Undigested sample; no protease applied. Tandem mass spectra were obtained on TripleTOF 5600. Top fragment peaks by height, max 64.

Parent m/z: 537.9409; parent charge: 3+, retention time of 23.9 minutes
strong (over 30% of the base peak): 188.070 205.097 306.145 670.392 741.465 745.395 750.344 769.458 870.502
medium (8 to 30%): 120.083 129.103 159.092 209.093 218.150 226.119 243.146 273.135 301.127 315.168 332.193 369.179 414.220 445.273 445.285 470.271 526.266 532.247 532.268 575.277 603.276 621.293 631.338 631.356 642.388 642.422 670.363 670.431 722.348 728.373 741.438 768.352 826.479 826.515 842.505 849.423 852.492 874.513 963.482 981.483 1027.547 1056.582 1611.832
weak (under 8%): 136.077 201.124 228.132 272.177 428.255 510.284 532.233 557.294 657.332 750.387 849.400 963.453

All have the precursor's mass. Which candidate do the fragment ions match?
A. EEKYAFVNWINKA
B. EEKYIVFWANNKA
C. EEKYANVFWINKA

Option A. Count of matched b and y ions: 8 for A, 2 for B and 6 for C.

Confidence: 99%
Fragment annotation:
m/z 120.083: immonium F
m/z 136.077: immonium Y
m/z 159.092: immonium W
m/z 201.124: y2-NH3
m/z 218.150: y2
m/z 315.168: y3-NH3
m/z 332.193: y3
m/z 369.179: b3-H2O
m/z 414.220: y7-NH3^2+
m/z 428.255: y4-NH3
m/z 445.273: y4
m/z 532.247: b4-H2O
m/z 532.268: parent-NH3^3+
m/z 575.277: b9-H2O^2+
m/z 603.276: b5-H2O
m/z 621.293: b5
m/z 631.356: y5
m/z 728.373: y6-NH3
m/z 745.395: y6
m/z 750.344: b6-H2O
m/z 768.352: b6
m/z 849.423: b7-H2O
m/z 963.453: b8-H2O
m/z 981.483: b8